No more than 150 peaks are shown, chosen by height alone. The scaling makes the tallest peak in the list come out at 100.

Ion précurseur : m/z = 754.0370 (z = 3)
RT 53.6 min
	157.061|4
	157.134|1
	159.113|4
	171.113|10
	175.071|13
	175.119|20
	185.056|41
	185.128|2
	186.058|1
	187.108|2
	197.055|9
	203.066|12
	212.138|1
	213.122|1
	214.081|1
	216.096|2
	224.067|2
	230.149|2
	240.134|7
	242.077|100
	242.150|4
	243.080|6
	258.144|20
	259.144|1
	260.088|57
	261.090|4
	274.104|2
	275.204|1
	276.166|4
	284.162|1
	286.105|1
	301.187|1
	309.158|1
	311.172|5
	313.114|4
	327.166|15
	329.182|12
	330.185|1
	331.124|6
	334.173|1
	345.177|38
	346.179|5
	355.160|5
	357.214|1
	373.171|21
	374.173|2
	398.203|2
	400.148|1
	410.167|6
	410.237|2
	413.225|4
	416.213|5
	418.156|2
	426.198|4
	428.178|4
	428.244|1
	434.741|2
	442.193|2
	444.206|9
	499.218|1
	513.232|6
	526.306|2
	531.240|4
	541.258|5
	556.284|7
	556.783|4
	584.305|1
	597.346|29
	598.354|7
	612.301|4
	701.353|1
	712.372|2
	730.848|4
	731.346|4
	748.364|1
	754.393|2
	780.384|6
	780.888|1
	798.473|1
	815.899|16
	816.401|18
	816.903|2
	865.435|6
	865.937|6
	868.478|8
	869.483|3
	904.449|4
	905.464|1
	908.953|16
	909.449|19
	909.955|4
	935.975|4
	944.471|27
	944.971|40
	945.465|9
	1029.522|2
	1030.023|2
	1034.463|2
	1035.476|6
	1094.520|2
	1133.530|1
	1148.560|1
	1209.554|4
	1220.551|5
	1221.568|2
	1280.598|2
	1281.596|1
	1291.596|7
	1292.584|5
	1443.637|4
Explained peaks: 157.134: int IA-CO, 159.113: int SV-CO, 171.113: int GI, 175.071: a2, 175.119: y1, 185.056: b2-H2O, 185.128: int IA, 186.058: b2-H2O M+1, 187.108: int SV, 203.066: b2, 240.134: int SGI-H2O, 242.077: b3-H2O, 242.150: int GIA, 243.080: b3-H2O M+1, 258.144: int SGI, 259.144: y2-NH3, 260.088: b3, 261.090: b3 M+1, 276.166: y2, 329.182: int SGIA, 330.185: int SGIA M+1, 345.177: a4, 346.179: a4 M+1, 355.160: b4-H2O, 357.214: int SVAV, 373.171: b4, 374.173: b4 M+1, 413.225: y3, 416.213: a5, 426.198: b5-H2O, 434.741: y7 2+, 444.206: b5, 513.232: b6-H2O, 526.306: y4, 531.240: b6, 556.284: y9 2+, 556.783: y9 2+ M+1, 597.346: y5, 598.354: y5 M+1, 612.301: b7-H2O, 701.353: b8, 712.372: y6, 730.848: y12 2+, 731.346: y12 2+ M+1, 748.364: p-NH3 3+, 780.384: y13 2+, 780.888: y13 2+ M+1, 815.899: y14 2+, 816.401: y14 2+ M+1, 816.903: y14 2+ M+2, 865.435: y15 2+, 865.937: y15 2+ M+1, 868.478: y7, 869.483: y7 M+1, 908.953: y16 2+, 909.449: y16 2+ M+1, 909.955: y16 2+ M+2, 944.471: y17 2+, 944.971: y17 2+ M+1, 945.465: y17 2+ M+2, 1029.522: y19 2+, 1030.023: y19 2+ M+1, 1209.554: y10-NH3, 1280.598: y11-NH3, 1281.596: y11-NH3 M+1
Best hit: DSGIASVAVYADQDRDALHTR 0.99
Precursor mass error: +0.5 ppm; Share of listed intensity explained: 83%; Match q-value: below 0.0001; Residues the ladder does not order: D1-S2, Y10-D12, Q13-D14

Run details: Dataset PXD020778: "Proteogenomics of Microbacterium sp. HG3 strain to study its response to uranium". Sample origin: Microbacterium sp. Sample conditions: strain: HG3. Peptides were produced with trypsin as the protease. Recorded on Q Exactive HF.